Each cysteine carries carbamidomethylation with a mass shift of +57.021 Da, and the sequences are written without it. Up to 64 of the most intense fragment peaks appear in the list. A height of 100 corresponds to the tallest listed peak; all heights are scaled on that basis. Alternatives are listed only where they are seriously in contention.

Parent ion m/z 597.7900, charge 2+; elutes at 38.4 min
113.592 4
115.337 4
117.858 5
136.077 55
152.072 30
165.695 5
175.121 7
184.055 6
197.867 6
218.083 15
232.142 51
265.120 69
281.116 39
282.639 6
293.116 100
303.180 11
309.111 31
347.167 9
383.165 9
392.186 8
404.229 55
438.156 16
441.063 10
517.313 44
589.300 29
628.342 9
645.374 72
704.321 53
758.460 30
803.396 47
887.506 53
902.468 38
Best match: YEVVDIEDGR (confidence 99%)
Modified residues: none
Formula: C51H79N13O20
Precursor error: +7.5 ppm
Cleavages seen: 7 of 9
Source protein: Rho guanine nucleotide exchange factor 9 (ARHGEF9, O43307)
Residues: 371-380
Species: Homo sapiens
Observed mass: 1193.565 Da
Order not shown by the fragments: Y1-E2, I6-E7
Fragment assignments: y1 175.121, y2 232.142, y3 347.167, y5 589.300, y6 704.321, y7 803.396, y8 902.468, b2 293.116, b3 392.186, a2 265.120, imm Y 136.077

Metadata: The specimen is from Homo sapiens. Digestion of the proteins employed trypsin. Fragmentation was carried out by HCD.